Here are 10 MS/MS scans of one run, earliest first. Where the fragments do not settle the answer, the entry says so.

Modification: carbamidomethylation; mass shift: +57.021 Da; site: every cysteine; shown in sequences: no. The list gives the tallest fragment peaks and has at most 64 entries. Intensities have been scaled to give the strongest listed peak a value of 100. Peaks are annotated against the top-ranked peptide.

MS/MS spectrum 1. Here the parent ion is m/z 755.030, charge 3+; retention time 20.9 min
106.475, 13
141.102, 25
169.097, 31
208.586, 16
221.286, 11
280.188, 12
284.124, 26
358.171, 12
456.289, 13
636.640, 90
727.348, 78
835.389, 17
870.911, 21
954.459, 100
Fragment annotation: 727.348 y(13)++, 954.459 y(18)++, 284.124 b(3) +DAP, 141.102 int AP-CO, 169.097 int AP, 358.171 int AASQ
Proposed peptides:
1. DAPAPAASQPSGCGKHNSPERK via the M+1 peak (0.55)
2. something else (0.45)

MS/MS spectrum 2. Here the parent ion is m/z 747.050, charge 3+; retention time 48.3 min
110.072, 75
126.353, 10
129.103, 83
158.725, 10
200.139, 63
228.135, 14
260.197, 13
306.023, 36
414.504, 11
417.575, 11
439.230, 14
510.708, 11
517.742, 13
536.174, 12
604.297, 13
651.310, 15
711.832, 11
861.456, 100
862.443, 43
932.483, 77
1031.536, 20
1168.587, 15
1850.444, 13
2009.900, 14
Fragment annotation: 439.230 y(3) +TYR, 651.310 y(5) +PD, 932.483 y(8) +APL, 228.135 b(2) +NL, 604.297 b(10)++, 200.139 a(2), 110.072 imm(H)
Proposed peptides:
1. NLDGQKEWVHVAPLPDTYR via the M+1 peak (0.90)
Elemental formula: C101H152N28O30; Share of listed intensity explained: 39%; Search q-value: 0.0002; Source protein: 5-phosphohydroxy-L-lysine phospho-lyase (PHYKPL, Q8IUZ5); Species: Homo sapiens; Order taken from the database: N1-L2, D3-H10, A12-L14, P15-D16, T17-R19

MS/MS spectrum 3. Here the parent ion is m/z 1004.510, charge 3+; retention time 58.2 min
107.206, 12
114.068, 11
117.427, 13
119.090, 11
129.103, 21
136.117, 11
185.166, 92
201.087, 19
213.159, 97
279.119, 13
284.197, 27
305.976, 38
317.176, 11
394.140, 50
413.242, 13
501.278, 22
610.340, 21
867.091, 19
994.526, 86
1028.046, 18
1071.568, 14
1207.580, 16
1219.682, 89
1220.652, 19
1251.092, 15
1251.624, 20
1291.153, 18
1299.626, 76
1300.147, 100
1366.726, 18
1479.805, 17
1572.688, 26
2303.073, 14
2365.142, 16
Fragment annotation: 501.278 y(4), 994.526 y(9), 1219.682 y(11) +PK, 610.340 y(11)++, 1366.726 y(12) +F, 1479.805 y(13) +L, 1028.046 y(18)++, 1071.568 y(19)++ +S, 1251.624 y(23)++, 1300.147 y(24)++ +P, 213.159 b(2) +LV, 284.197 b(3) +A, 413.242 b(4) +E, 1291.153 y(24)-H2O++, 2365.142 b(23)-NH3, 185.166 a(2), 201.087 int AE
Proposed peptides:
1. LVAEPSGSESSMEQ[+0.9840]VLFPKPGPLEPTQR (0.80)
2. something else (0.20)

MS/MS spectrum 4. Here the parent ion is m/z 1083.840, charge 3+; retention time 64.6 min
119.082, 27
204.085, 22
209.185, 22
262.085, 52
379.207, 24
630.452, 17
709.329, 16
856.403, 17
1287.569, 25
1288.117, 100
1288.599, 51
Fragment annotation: 379.207 y(3) +FGR, 709.329 y(7), 856.403 y(8) +F, 262.085 b(2) +TC
Proposed peptides:
1. TCIDALPLTMNSSEKQETVCIFGTGDFGR via the M+2 peak (0.40)
2. TCIDALPLTMN[+0.9840]SSEKQETVCIFGTGDFGR via the M+1 peak (0.15)
3. something else (0.45)
Either deamidation, or the instrument picked a heavier isotope.

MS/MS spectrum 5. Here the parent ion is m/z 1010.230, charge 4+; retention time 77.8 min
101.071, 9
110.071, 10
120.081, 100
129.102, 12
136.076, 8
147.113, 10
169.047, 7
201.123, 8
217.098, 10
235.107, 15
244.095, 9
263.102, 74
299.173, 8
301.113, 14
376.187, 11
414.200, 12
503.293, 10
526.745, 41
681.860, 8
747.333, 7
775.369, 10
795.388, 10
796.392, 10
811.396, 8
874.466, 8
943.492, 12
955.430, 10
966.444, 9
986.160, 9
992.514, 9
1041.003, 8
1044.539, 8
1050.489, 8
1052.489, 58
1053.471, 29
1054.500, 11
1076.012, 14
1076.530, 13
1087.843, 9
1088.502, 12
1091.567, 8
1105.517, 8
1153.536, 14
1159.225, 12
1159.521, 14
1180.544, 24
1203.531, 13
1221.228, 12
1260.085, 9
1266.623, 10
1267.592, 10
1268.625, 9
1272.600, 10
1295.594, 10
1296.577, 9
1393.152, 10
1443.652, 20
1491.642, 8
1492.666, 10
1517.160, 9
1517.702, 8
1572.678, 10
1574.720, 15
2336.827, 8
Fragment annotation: 503.293 y(4), 795.388 y(6) +YE, 955.430 y(7) +C, 1052.489 y(8) +P, 526.745 y(8)++, 1180.544 y(9) +Q, 1260.085 y(20)++, 1295.594 y(21)++ +A, 263.102 b(2) +FD, 376.187 b(3) +L, 775.369 b(7), 1159.521 y(18)-NH3++, 235.107 a(2), 244.095 int QD, 299.173 int LGQ, 301.113 int GQD, 414.200 int DLGQ, 101.071 imm(Q), 110.071 imm(H), 120.081 imm(F), 136.076 imm(Y), 796.392 y(6) isotope
Proposed peptides:
1. FDLGQDVIDFTGHALALYRTDDYLDQPCYETINR via the M+3 peak (0.80)
2. FDLGQDVIDFTGHALALYRTDDYLDQ[+0.9840]PCYETINR via the M+2 peak (0.05)
Either deamidation, or the instrument picked a heavier isotope.
Source protein: Rab GDP dissociation inhibitor beta (GDI2, P50395); Species: Homo sapiens

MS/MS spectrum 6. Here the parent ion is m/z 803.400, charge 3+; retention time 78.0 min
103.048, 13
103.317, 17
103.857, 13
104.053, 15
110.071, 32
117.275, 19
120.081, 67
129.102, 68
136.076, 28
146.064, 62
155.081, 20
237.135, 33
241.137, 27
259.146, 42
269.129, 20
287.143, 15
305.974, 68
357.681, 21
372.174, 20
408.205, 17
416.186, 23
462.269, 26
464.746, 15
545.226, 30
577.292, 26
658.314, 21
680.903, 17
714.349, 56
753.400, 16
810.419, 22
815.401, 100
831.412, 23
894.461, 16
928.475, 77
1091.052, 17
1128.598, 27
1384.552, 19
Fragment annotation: 462.269 y(4), 577.292 y(5) +D, 714.349 y(6) +H, 357.681 y(6)++, 815.401 y(7) +T, 408.205 y(7)++, 928.475 y(8) +L, 464.746 y(8)++, 1128.598 y(10) +SI, 810.419 y(14)++, 287.143 b(2) +[+42.0106]-ML, 416.186 b(3) +E, 545.226 b(4) +E, 658.314 b(5) +I, 269.129 b(2)-H2O, 146.064 a(1), 259.146 a(2), 372.174 int LEE, 104.053 imm(M), 110.071 imm(H), 136.076 imm(Y)
Proposed peptides:
1. [+42.0106]-MLEEIMKYEASILTHDSSIR (0.85)
2. something else (0.15)
Elemental formula: C104H170N26O35S2; Share of listed intensity explained: 60%; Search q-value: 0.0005; Source protein: Fibrinogen gamma chain (FGG, P02679); Species: Homo sapiens; Order taken from the database: M1-L2, K7-A10, S11-I12, S17-R20

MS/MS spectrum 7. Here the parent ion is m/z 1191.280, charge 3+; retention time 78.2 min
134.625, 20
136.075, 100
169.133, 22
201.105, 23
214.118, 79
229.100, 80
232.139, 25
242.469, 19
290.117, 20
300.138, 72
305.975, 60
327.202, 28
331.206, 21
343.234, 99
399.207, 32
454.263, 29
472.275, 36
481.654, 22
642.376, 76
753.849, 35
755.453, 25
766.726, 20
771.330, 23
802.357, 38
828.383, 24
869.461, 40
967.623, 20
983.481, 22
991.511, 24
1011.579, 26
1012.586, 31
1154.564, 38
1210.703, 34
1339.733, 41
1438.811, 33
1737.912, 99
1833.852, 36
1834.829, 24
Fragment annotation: 343.234 y(3) +PVK, 472.275 y(4) +E, 642.376 y(6) +AV, 755.453 y(7) +I, 967.623 y(9) +VL, 1210.703 y(11) +QD, 1339.733 y(12) +E, 1438.811 y(13) +V, 1737.912 y(16) +PMA, 869.461 y(16)++, 214.118 b(2) +VN, 327.202 b(3) +I, 991.511 b(9), 1154.564 b(10) +Y, 1833.852 b(16), 454.263 y(4)-H2O, 802.357 b(14)-H2O++, 201.105 int PM-CO, 229.100 int PM, 136.075 imm(Y)
Proposed peptides:
1. VNIIGEHIDYCGYSVLPMAVEQDVLIAVEPVK via the M+1 peak (0.90)
Elemental formula: C161H256N38O49S2; Share of listed intensity explained: 65%; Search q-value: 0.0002; Source protein: N-acetylgalactosamine kinase (GALK2, Q01415); Species: Homo sapiens; Order taken from the database: V1-N2, I4-D9, C11-L16, P17-A19, Q22-D23, V24-L25, A27-V28, P30-K32

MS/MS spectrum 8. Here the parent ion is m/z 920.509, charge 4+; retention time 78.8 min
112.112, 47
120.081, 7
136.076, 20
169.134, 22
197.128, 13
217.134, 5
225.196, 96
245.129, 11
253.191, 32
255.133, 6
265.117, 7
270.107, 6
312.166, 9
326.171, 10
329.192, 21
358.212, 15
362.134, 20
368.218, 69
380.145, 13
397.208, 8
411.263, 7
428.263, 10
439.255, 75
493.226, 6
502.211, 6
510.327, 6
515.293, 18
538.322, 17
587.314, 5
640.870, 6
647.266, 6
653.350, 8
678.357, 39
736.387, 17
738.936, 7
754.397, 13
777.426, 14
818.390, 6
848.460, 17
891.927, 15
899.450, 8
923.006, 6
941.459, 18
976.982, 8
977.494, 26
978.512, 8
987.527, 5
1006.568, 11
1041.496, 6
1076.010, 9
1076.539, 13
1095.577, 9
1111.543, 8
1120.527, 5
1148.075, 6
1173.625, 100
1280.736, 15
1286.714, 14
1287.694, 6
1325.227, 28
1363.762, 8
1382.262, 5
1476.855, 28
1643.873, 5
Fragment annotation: 329.192 y(3) +PGR, 428.263 y(4) +V, 515.293 y(5) +S, 678.357 y(6) +Y, 777.426 y(7) +V, 848.460 y(8) +A, 1173.625 y(11) +PVE, 587.314 y(11)++, 1286.714 y(12) +L, 253.191 b(2) +[+26.0157]-LL, 368.218 b(3) +D, 439.255 b(4) +A, 538.322 b(5) +V, 653.350 b(6) +D, 754.397 b(7) +T, 312.166 y(3)-NH3, 736.387 b(7)-H2O, 899.450 b(8)-H2O, 112.112 a(1), 225.196 a(2), 411.263 a(4), 510.327 a(5), 169.134 int PV-CO, 197.128 int PV, 217.134 int PF-CO, 245.129 int PF, 265.117 int TY, 326.171 int PVE, 358.212 int PFL, 362.134 int DTY-H2O, 380.145 int DTY, 397.208 int PVEA, 493.226 int DTYI, 120.081 imm(F), 136.076 imm(Y)
Proposed peptides:
1. [+26.0157]-LLDAVDTYIPVPARDLEKPFLLPVEAVYSVPGR (0.90)
Share of listed intensity explained: 73%; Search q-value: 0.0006; Source protein: Elongation factor Tu, mitochondrial (TUFM, P49411); Species: Homo sapiens; Order taken from the database: L1-L2, Y8-L21, P23-E25, P31-R33

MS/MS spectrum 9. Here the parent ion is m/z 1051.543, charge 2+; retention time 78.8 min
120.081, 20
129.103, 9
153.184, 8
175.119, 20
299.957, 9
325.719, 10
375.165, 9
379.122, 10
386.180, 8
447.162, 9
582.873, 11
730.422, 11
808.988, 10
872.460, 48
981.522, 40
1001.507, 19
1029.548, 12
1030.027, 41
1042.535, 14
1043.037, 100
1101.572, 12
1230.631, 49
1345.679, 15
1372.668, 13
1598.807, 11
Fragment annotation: 175.119 y(1) +R, 730.422 y(6), 1230.631 y(10), 981.522 y(16)++, 375.165 b(3) +[+26.0157]-NFS, 872.460 b(7), 1001.507 b(8) +E, 1372.668 b(11) +LEE, 386.180 y(3)-NH3, 1042.535 precursor-H2O++, 1043.037 precursor-NH3++, 120.081 imm(F)
Proposed peptides:
1. [+26.0157]-NFSLRLDELEELLTNNR (0.40)
2. something else (0.60)

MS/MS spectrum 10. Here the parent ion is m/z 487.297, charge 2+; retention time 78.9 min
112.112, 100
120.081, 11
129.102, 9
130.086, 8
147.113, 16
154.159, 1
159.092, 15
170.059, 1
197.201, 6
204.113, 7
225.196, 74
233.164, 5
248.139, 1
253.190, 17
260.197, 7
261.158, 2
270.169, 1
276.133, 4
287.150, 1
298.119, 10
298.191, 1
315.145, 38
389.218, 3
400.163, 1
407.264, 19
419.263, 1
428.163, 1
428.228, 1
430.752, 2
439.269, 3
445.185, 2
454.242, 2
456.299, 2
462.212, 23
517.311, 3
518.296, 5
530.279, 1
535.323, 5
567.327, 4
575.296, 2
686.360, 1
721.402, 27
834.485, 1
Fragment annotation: 147.113 y(1) +K, 260.197 y(2) +I, 407.264 y(3) +F, 535.323 y(4) +Q, 721.402 y(5) +W, 834.485 y(6) +I, 253.190 b(2) +[+26.0157]-II, 439.269 b(3) +W, 567.327 b(4) +Q, 129.102 y(1)-H2O, 130.086 y(1)-NH3, 517.311 y(4)-H2O, 518.296 y(4)-NH3, 112.112 a(1), 225.196 a(2), 233.164 int FI-CO, 248.139 int QF-CO, 261.158 int FI, 276.133 int QF, 287.150 int WQ-CO, 315.145 int WQ, 389.218 int QFI, 428.228 int IWQ, 462.212 int WQF, 575.296 int IWQF, 120.081 imm(F), 159.092 imm(W)
Proposed peptides:
1. [+26.0157]-IIWQFIK (0.90)
Share of listed intensity explained: 91%; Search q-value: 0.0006; Source protein: Isocitrate dehydrogenase [NADP], mitochondrial (IDH2, P48735); Species: Homo sapiens; Order taken from the database: none

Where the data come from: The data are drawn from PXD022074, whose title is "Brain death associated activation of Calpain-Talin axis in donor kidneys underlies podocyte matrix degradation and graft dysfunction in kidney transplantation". The specimen is from Homo sapiens. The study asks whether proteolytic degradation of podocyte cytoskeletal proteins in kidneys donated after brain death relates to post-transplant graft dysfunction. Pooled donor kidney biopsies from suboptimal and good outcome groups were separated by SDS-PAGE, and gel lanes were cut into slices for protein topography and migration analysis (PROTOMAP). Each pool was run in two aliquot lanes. Experimental condition: run type: fraction series; material: kidney cortex biopsy, pooled; fraction: gel slice 14. Cleaved with trypsin. Data acquired on Q Exactive HF.